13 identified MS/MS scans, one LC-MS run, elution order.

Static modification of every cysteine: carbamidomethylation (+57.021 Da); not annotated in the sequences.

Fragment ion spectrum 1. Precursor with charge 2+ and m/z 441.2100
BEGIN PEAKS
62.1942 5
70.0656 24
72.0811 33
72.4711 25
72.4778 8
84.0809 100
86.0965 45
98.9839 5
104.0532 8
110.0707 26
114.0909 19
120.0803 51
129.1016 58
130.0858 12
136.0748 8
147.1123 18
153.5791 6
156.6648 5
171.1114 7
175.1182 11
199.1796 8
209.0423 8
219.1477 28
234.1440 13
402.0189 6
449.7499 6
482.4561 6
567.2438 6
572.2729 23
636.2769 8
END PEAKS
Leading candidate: KWDSMSK (high, 90%)
Elemental formula: C38H60N10O12S | Calculated monoisotopic mass: 880.4113 Da | Cleavages seen: 3 of 6 | Taxon: Nitrospira moscoviensis | Residues whose order the peaks leave open: K1-W2, D3-M5
Peak labels: imm(K-NH3) at 84.08 | imm(M) at 104.05 | y1-H2O at 129.10 | y1-NH3 at 130.09 | y1 at 147.11 | y2 at 234.14 | y5 at 567.24

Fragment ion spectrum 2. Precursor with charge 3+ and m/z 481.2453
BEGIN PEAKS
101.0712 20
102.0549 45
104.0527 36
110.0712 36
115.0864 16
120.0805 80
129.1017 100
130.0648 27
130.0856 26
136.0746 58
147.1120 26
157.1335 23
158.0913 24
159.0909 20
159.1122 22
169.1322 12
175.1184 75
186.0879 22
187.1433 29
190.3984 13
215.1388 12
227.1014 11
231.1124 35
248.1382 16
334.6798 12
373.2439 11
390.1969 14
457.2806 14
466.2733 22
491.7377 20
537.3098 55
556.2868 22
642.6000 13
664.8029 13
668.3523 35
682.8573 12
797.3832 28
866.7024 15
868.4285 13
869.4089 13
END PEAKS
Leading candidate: QFALNAEMAYKR (very high, 99%)
Elemental formula: C64H100N18O18S | Calculated monoisotopic mass: 1440.7184 Da | Cleavages seen: 7 of 11 | Taxon: Nitrospira moscoviensis | Residues whose order the peaks leave open: Q1-L4, Y10-K11
Peak labels: a1 at 101.07 | imm(E) at 102.05 | imm(M) at 104.05 | imm(F) at 120.08 | imm(Y) at 136.07 | y1-NH3 at 158.09 | y1 at 175.12 | internal NA at 186.09 | a2 at 248.14 | y5^2+ at 334.68 | y6-H2O^2+ at 390.20 | y3 at 466.27 | y8^2+ at 491.74 | y4 at 537.31 | b5-H2O at 556.29 | y5 at 668.35 | y6 at 797.38 | y7 at 868.43

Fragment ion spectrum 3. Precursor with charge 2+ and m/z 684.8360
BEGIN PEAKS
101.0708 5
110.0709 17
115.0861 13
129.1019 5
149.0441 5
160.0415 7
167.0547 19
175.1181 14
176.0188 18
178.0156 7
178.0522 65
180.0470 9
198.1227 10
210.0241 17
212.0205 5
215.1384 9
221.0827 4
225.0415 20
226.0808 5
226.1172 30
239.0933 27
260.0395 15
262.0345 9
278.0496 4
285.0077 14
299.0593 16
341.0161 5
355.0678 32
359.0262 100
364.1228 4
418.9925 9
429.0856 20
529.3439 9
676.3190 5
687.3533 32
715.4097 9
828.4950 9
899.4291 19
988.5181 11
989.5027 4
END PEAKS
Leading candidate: QDHCLADLLQR (high, 90%)
Elemental formula: C56H93N19O19S | Calculated monoisotopic mass: 1367.6616 Da | Cleavages seen: 5 of 10 | Taxon: Nitrospira moscoviensis | Residues whose order the peaks leave open: Q1-H3, A6-D7, L8-Q10
Peak labels: a1 at 101.07 | imm(H) at 110.07 | y1 at 175.12 | b2-H2O at 226.08 | b3-NH3 at 364.12 | y4 at 529.34 | p-NH3^2+ at 676.32 | y6 at 715.41 | y7 at 828.50 | y8 at 988.52

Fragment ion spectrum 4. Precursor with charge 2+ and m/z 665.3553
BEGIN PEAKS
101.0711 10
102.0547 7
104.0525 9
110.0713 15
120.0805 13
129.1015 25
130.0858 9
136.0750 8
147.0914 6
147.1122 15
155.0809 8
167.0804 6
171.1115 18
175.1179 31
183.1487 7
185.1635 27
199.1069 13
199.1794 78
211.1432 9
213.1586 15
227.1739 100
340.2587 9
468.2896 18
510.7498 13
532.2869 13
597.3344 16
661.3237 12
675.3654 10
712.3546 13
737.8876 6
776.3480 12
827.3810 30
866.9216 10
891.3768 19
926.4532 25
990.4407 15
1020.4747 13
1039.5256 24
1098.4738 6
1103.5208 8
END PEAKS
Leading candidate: ILIVDDEPLM[Oxidation]R (very high, 99%)
Elemental formula: C58H100N14O19S | Calculated monoisotopic mass: 1328.7010 Da | Cleavages seen: 7 of 10 | Taxon: Nitrospira moscoviensis | Residues whose order the peaks leave open: P8-M10
Peak labels: imm(E) at 102.05 | imm(M) at 104.05 | y1 at 175.12 | internal PL-CO at 183.15 | internal IV-CO at 185.16 | a2 at 199.18 | internal PL at 211.14 | internal IV at 213.16 | b2 at 227.17 | b3 at 340.26 | y4-CH4SO at 468.29 | y4 at 532.29 | y5 at 661.32 | y6-CH4SO at 712.35 | y6 at 776.35 | y7-CH4SO at 827.38 | y7 at 891.38 | y8 at 990.44 | y9-CH4SO at 1039.53 | y9 at 1103.52

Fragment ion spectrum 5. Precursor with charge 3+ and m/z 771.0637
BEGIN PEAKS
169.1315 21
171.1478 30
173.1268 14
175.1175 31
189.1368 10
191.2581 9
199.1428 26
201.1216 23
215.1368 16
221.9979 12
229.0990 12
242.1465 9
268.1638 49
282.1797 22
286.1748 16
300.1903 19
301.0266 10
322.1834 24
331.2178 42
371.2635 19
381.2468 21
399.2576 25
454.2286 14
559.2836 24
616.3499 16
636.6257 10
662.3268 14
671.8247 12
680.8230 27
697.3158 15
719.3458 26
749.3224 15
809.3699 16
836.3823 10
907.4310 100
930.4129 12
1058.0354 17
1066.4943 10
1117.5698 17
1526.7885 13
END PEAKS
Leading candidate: VVSLVPVAADQDGETVDVADRR (high, 90%)
Elemental formula: C97H163N29O36 | Calculated monoisotopic mass: 2310.1816 Da | Cleavages seen: 10 of 21 | Taxon: Nitrospira moscoviensis | Residues whose order the peaks leave open: P6-V7, A8-D10, Q11-D12, G13-D17, V18-D20
Peak labels: a2 at 171.15 | internal SL-CO at 173.13 | y1 at 175.12 | b2 at 199.14 | internal SL at 201.12 | internal VAA at 242.15 | b3-H2O at 268.16 | internal VSL-H2O at 282.18 | b3 at 286.17 | internal VSL at 300.19 | y2 at 331.22 | a4 at 371.26 | b4-H2O at 381.25 | b4 at 399.26 | internal PVAAD at 454.23 | y10^2+ at 559.28 | y5 at 616.35 | y12-H2O^2+ at 671.82 | y12^2+ at 680.82 | y15^2+ at 809.37 | y17^2+ at 907.43

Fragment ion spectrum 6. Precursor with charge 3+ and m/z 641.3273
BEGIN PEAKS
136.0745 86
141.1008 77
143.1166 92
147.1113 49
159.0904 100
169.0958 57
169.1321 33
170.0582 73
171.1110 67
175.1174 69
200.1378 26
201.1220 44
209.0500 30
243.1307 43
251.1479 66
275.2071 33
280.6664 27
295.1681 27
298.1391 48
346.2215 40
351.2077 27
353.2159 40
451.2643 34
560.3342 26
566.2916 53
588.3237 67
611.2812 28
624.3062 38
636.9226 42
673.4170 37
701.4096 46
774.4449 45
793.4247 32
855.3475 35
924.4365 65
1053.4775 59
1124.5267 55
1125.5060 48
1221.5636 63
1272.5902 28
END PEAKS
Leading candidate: HLLSHLPAEGSVDEVYR (very high, 99%)
Elemental formula: C85H132N24O27 | Calculated monoisotopic mass: 1920.9694 Da | Cleavages seen: 9 of 16 | Taxon: Nitrospira moscoviensis | Residues whose order the peaks leave open: H1-L2, L3-S4, G10-D13, E14-Y16
Peak labels: imm(Y) at 136.07 | y1 at 175.12 | b2 at 251.15 | internal PAE at 298.14 | b3-H2O at 346.22 | b6^2+ at 351.21 | b4 at 451.26 | y4 at 566.29 | b5 at 588.32 | y11^2+ at 611.28 | b6 at 701.41 | y8 at 924.44 | y9 at 1053.48 | y10 at 1124.53 | y11 at 1221.56

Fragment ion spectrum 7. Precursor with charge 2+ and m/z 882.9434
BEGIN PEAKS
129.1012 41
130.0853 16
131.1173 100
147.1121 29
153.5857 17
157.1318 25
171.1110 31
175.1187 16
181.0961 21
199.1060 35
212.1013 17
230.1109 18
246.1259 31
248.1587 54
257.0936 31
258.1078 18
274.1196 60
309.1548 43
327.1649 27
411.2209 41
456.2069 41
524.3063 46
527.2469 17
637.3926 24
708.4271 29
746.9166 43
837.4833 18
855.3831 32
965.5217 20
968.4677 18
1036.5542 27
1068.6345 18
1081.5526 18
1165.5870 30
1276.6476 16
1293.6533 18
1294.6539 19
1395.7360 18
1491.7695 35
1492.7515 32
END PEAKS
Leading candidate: LCPTQEAQEAILYTK (very high, 99%)
Elemental formula: C77H125N19O26S | Calculated monoisotopic mass: 1763.8764 Da | Cleavages seen: 12 of 14 | Taxon: Nitrospira moscoviensis | Residues whose order the peaks leave open: L1-C2, P3-T4
Peak labels: y1-H2O at 129.10 | y1-NH3 at 130.09 | y1 at 147.11 | internal PT-CO at 171.11 | internal PT-H2O at 181.10 | internal PT at 199.11 | internal TQ-H2O at 212.10 | internal TQ at 230.11 | a2 at 246.13 | y2 at 248.16 | internal QE at 258.11 | b2 at 274.12 | internal PTQ-H2O at 309.15 | internal PTQ at 327.16 | y3 at 411.22 | internal PTQE at 456.21 | y4 at 524.31 | y5 at 637.39 | y6 at 708.43 | y7 at 837.48 | y8 at 965.52 | y9 at 1036.55 | y10 at 1165.59 | y11-NH3 at 1276.65 | y11 at 1293.65 | y11 iso1 at 1294.65 | y13 at 1491.77

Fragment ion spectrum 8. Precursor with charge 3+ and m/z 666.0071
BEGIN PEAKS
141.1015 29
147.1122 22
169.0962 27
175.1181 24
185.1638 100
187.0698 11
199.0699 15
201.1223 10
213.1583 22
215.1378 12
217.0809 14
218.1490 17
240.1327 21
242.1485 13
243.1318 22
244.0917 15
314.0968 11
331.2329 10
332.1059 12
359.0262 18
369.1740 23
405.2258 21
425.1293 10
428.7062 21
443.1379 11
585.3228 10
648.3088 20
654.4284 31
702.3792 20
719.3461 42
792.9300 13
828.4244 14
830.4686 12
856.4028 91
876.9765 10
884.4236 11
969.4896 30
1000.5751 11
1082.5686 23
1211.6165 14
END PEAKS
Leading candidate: VIQDSELELIHAQDVMR (very high, 99%)
Elemental formula: C85H142N24O29S | Calculated monoisotopic mass: 1995.0095 Da | Cleavages seen: 9 of 16 | Taxon: Nitrospira moscoviensis | Residues whose order the peaks leave open: V1-I2, Q3-L7, Q13-D14, V15-M16
Peak labels: y1 at 175.12 | a2 at 185.16 | internal SE-H2O at 199.07 | b2 at 213.16 | internal EL-CO at 215.14 | internal SE at 217.08 | internal EL at 243.13 | internal QD at 244.09 | internal DSE-H2O at 314.10 | internal DSE at 332.11 | y3 at 405.23 | y7^2+ at 428.71 | y5 at 648.31 | y6 at 719.35 | y7 at 856.40 | y8 at 969.49 | y9 at 1082.57 | y10 at 1211.62
Probable co-eluting peptide: AGIPAAEIAEAGLKGQADIAK [z=3] - y1 at 147.11 | y2 at 218.15 | b3 at 242.15 | y3 at 331.23 | y7 at 702.38 | y8 at 830.47 | y10 at 1000.58

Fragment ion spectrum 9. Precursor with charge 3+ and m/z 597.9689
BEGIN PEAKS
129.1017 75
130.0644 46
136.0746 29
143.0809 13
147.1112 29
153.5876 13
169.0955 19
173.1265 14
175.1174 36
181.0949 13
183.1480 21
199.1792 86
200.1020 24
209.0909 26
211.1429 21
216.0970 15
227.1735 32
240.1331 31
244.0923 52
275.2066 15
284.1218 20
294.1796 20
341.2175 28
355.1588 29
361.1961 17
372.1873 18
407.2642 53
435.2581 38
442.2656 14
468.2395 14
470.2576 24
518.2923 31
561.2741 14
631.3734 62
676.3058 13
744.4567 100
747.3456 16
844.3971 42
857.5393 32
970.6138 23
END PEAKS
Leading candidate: AAGAPDALAPIPADAEWR (high, 90%)
Elemental formula: C80H122N22O25 | Calculated monoisotopic mass: 1790.8951 Da | Cleavages seen: 8 of 17 | Taxon: Nitrospira moscoviensis | Residues whose order the peaks leave open: A4-I11, A15-E16
Peak labels: b2 at 143.08 | y1 at 175.12 | b3 at 200.10 | y2 at 361.20 | y4 at 561.27 | y5 at 676.31 | y6 at 747.35 | y7 at 844.40

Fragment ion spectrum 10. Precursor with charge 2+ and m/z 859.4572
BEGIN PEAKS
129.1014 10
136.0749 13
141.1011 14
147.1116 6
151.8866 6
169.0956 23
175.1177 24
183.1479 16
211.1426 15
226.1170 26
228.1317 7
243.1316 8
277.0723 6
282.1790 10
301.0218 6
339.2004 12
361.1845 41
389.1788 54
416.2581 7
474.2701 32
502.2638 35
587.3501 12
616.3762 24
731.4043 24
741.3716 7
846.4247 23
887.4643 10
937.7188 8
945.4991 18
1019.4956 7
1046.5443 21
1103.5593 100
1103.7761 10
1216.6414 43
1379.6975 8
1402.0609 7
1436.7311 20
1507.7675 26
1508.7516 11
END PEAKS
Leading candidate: IPAGYIGTVDDTVAAVR (very high, 99%)
Elemental formula: C76H124N20O25 | Calculated monoisotopic mass: 1716.9046 Da | Cleavages seen: 12 of 16 | Taxon: Nitrospira moscoviensis | Residues whose order the peaks leave open: I1-P2, T12-V13, A14-V16
Peak labels: imm(Y) at 136.07 | internal PA-CO at 141.10 | internal PA at 169.10 | y1 at 175.12 | a2 at 183.15 | b2 at 211.14 | internal PAG at 226.12 | b3 at 282.18 | b4 at 339.20 | internal PAGY at 389.18 | y4 at 416.26 | a5 at 474.27 | b5 at 502.26 | y6 at 616.38 | y7 at 731.40 | y8 at 846.42 | y9 at 945.50 | y10 at 1046.54 | y11 at 1103.56 | y12 at 1216.64 | y13 at 1379.70 | y14 at 1436.73 | y15 at 1507.77

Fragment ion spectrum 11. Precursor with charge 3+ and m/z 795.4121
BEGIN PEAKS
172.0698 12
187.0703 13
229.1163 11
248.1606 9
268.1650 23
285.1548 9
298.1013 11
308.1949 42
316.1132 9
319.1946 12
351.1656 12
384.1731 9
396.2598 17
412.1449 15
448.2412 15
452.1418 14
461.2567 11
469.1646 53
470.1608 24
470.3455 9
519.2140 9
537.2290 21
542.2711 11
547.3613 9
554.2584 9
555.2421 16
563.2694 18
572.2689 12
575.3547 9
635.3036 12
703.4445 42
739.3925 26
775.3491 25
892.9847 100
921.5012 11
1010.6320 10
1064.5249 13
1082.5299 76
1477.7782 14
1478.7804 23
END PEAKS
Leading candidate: EGENGIPPLPGLKPPLPDDEATK (high, 90%)
Elemental formula: C106H170N26O36 | Calculated monoisotopic mass: 2383.2271 Da | Cleavages seen: 10 of 22 | Taxon: Nitrospira moscoviensis | Residues whose order the peaks leave open: E1-G2, N4-I6, P7-L9, P10-K13, P14-L16, P17-D18, T22-K23
Peak labels: internal NG at 172.07 | b2 at 187.07 | y2 at 248.16 | internal GIP at 268.17 | internal NGI at 285.15 | b3-H2O at 298.10 | internal IPP at 308.19 | b3 at 316.11 | y3 at 319.19 | internal PGLK at 396.26 | b4-H2O at 412.14 | y4 at 448.24 | b5-H2O at 469.16 | y5 at 563.27 | internal PPLPGL at 575.35 | internal PPLPDD at 635.30 | y14^2+ at 739.39 | y7 at 775.35 | y17^2+ at 892.98 | y10-H2O at 1064.52 | y10 at 1082.53 | y14 at 1477.78 | b15-H2O at 1478.78

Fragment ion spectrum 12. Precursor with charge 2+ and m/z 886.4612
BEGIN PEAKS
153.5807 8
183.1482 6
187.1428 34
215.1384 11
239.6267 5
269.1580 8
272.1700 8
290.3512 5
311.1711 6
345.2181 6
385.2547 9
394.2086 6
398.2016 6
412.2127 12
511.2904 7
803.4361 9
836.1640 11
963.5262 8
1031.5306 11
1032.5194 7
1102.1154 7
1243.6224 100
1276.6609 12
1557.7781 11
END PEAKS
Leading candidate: TIGGTVPDEVAAFEIPR (high, 90%)
Elemental formula: C79H126N20O26 | Calculated monoisotopic mass: 1770.9152 Da | Cleavages seen: 5 of 16 | Taxon: Nitrospira moscoviensis | Residues whose order the peaks leave open: T1-I2, G3-V6, P7-V10, A11-E14, P16-R17
Peak labels: a2 at 187.14 | b2 at 215.14 | y2 at 272.17 | b4-H2O at 311.17 | y3 at 385.25 | b5-H2O at 412.21 | b6-H2O at 511.29 | y7 at 803.44 | y11 at 1243.62 | y15 at 1557.78

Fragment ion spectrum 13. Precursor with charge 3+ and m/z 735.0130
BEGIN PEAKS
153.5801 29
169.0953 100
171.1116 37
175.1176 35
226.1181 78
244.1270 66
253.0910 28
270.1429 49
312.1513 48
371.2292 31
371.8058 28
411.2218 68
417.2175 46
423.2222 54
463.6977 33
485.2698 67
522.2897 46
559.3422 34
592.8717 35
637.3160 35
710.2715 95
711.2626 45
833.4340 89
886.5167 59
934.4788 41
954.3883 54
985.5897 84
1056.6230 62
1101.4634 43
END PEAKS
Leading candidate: VNDEHDPFFPATPVDVFEK (high, 90%)
Elemental formula: C102H143N23O32 | Calculated monoisotopic mass: 2202.0269 Da | Cleavages seen: 8 of 18 | Taxon: Nitrospira moscoviensis | Residues whose order the peaks leave open: V1-D6, P7-F8, P10-A11, P13-V14, F17-K19
Peak labels: internal PAT at 270.14 | internal PVD at 312.15 | internal PVDV at 411.22 | y7^2+ at 417.22 | y3 at 423.22 | y4 at 522.29 | y5 at 637.32 | b6 at 710.27 | y7 at 833.43 | y8 at 934.48 | b8 at 954.39 | b9 at 1101.46
Probable co-eluting peptide: GIDKAVEVVVAELK [z=2] - b2 at 171.11 | b5 at 485.27 | y5 at 559.34 | y8 at 886.52 | y9 at 985.59 | y10 at 1056.62

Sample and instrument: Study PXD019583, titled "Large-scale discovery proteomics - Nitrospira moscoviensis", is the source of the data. Derived from Nitrospira moscoviensis. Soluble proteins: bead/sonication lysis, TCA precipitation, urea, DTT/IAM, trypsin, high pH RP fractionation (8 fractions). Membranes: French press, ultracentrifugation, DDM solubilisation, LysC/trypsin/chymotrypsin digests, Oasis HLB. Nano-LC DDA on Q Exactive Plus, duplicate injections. Sample conditions: run type: fraction series; strain: M-1; genome: NZ_CP011801.1; material: cells; medium: NOB mineral salts medium with nitrite; setting: membrane bioreactor, steady state; extract: soluble protein fraction, high pH reversed-phase fractionated; fraction: high pH fraction 4. Protease: trypsin.